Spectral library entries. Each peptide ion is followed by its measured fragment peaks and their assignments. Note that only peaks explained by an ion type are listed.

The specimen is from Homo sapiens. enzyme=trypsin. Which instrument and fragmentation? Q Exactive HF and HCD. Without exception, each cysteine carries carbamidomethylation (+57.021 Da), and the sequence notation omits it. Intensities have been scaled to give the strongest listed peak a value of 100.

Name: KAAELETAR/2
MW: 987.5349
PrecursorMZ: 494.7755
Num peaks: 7
102.055 23 Imm-E
175.119 58 y(1)
246.156 18 y(2)
589.332 31 y(5)
718.372 19 y(6)
789.410 79 y(7)
860.446 100 y(8)
Estimated confidence: almost certain